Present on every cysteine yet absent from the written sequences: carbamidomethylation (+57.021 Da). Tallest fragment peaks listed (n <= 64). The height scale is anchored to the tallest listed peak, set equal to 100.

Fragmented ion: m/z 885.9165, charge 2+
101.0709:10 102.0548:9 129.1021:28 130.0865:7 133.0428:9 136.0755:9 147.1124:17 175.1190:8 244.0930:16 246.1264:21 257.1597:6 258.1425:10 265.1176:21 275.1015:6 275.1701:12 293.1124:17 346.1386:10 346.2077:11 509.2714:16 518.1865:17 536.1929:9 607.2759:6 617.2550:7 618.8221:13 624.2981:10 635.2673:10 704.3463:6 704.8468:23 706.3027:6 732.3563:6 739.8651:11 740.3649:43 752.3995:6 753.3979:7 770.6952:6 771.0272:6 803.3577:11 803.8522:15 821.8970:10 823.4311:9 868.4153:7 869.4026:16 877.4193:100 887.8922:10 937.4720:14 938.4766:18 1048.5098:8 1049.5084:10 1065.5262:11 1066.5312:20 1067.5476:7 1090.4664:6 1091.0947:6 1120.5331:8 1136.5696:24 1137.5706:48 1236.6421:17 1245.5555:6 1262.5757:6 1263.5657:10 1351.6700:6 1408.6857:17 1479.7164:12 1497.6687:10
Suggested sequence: EYAGDVAQNAKDYAQK
Posterior probability: 0.99
Alternatives: none
PTMs: none; Elemental formula: C76H115N21O28; Calculated monoisotopic mass: 1769.8220 Da; Share of listed intensity explained: 44%; Bonds covered: 13 of 15; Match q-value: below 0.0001; Precursor neutral mass: 1769.818 Da; Order taken from the database: E1-Y2, G4-D5
Interpreted peaks:
101.0709 10 Q immonium
102.0548 9 a_1
129.1021 28 y_1-H2O
130.0865 7 y_1-NH3
133.0428 9 ?
136.0755 9 Y immonium
147.1124 17 y_1
175.1190 8 ?
244.0930 16 int. AGD
246.1264 21 ?
257.1597 6 y_2-H2O
258.1425 10 y_2-NH3
265.1176 21 a_2
275.1015 6 b_2-H2O
275.1701 12 y_2
293.1124 17 b_2
346.1386 10 b_3-H2O
346.2077 11 y_3
509.2714 16 y_4
518.1865 17 b_5-H2O
536.1929 9 b_5
607.2759 6 y_5-NH3
617.2550 7 b_6-H2O
618.8221 13 ?
624.2981 10 y_5
635.2673 10 b_6
704.3463 6 y_13^2
704.8468 23 ?
706.3027 6 b_7
732.3563 6 ?
739.8651 11 y_14^2
740.3649 43 ?
752.3995 6 y_6
753.3979 7 ?
770.6952 6 ?
771.0272 6 ?
803.3577 11 ?
803.8522 15 b_15-H2O^2
821.8970 10 ?
823.4311 9 y_7
868.4153 7 ?
869.4026 16 ?
877.4193 100 ?
887.8922 10 ?
937.4720 14 y_8
938.4766 18 ?
1048.5098 8 y_9-NH3
1049.5084 10 y_9-NH3 iso1
1065.5262 11 y_9
1066.5312 20 ?
1067.5476 7 ?
1090.4664 6 ?
1091.0947 6 ?
1120.5331 8 ?
1136.5696 24 y_10
1137.5706 48 ?
1236.6421 17 ?
1245.5555 6 ?
1262.5757 6 ?
1263.5657 10 ?
1351.6700 6 ?
1408.6857 17 ?
1479.7164 12 ?
1497.6687 10 ?

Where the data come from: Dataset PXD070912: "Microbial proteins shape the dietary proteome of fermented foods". The sample: material: tempeh; extract: SDS lysate, S-Trap tryptic peptides. The proteins underwent trypsin digestion. MS2 spectra: HCD, acquired on Orbitrap Exploris 480.